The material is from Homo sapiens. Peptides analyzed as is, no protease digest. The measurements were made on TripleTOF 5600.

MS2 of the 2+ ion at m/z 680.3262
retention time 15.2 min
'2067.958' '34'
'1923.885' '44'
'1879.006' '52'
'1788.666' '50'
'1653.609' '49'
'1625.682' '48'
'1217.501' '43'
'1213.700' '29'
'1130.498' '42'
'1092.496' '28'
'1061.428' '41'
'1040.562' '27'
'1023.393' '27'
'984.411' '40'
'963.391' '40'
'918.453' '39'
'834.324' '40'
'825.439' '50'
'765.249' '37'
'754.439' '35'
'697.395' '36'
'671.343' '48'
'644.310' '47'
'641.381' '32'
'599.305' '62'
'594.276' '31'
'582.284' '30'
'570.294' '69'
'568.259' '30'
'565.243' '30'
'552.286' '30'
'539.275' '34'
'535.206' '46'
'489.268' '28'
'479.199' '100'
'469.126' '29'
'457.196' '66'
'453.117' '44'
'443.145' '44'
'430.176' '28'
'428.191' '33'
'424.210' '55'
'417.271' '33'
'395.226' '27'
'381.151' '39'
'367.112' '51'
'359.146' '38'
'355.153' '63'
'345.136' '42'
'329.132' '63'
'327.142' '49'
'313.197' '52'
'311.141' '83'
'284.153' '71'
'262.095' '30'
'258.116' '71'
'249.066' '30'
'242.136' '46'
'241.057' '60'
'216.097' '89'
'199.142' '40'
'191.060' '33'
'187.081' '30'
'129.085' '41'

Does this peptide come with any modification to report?
No modifications to list.

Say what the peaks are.
191.060 = y2; 535.206 = y5; 918.453 = y10; 258.116 = b2; 570.294 = b6; 754.439 = b8; 825.439 = b9; 1040.562 = b11; 430.176 = y4-H2O; 311.141 = b3-H2O; 424.210 = b4-H2O; 552.286 = b6-H2O; 671.343 = precursor-H2O^2+; 313.197 = internal QAI

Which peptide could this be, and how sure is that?
EQAIGAIAASQEDG, 99%

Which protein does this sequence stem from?
Plexin-C1 (PLXNC1, O60486), residues 43 to 56.